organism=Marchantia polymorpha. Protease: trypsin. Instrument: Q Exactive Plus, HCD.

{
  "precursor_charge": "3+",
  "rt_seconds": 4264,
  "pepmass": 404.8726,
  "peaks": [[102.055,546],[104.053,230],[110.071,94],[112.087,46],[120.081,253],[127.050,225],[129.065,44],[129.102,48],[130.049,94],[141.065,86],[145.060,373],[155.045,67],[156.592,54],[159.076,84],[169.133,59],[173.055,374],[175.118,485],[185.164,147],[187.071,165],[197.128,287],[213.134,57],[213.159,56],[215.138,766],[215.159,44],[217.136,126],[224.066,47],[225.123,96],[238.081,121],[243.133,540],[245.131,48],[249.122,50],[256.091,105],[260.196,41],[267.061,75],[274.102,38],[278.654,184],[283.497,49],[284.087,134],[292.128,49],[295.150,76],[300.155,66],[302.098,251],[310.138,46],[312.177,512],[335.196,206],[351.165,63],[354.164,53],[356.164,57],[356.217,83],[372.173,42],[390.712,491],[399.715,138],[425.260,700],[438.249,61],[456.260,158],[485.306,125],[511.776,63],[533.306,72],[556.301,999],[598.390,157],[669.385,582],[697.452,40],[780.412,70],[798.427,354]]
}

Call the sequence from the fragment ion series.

Given a precursor m/z of 404.8726 and a charge of 3+, the neutral mass equals 1211.596 Da.

y series, C-terminal residue first, counted from water plus a proton (19.018):
y1 175.118: +156.100 = R
y2 312.177: +137.059 = H
y3 425.260: +113.083 = L/I
y4 556.301: +131.041 = M
y5 669.385: +113.084 = L/I
y6 798.427: +129.042 = E
From the final y ion to the whole peptide (MH+): 414.18 = residues left unassigned

The b ladder begins at 1.007 (a proton) and is read from the N-terminus:
b2 173.055: +172.048 = a gap that may be D + G (this step gives no order)
b3 302.098: +129.043 = E

b 302.098 plus y 798.427 differs from the neutral mass plus two protons by 113.09 = L/I

Together the steps give <gap 172.048>ELELMLHR, with each open stretch written as its mass. Leu and Ile weigh the same, so both are written L.

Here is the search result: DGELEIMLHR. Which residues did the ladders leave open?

172.048 Da is DG, whose residues add up to 172.048.
Calculated mass 1211.597 Da; observed 1211.596 Da.

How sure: high
Interpreted peaks:
102.055: immonium E
104.053: immonium M
110.071: immonium H
112.087: immonium R-NH3
145.060: a2
155.045: b2-H2O
156.592: y2++
159.076: int GE-CO
173.055: b2
175.118: y1
187.071: int GE
213.134: y3++
215.138: int EL-CO
217.136: int IM-CO
225.123: int EL-H2O
243.133: int EL
245.131: int IM
274.102: a3
278.654: y4++
284.087: b3-H2O
295.150: y2-NH3
300.155: int GEL
302.098: b3
312.177: y2
335.196: y5++
354.164: int ELE-H2O
356.217: int LEI
372.173: int ELE
390.712: y6-H2O++
399.715: y6++
425.260: y3
456.260: y7++
511.776: y8-H2O++
556.301: y4
669.385: y5
780.412: y6-H2O
798.427: y6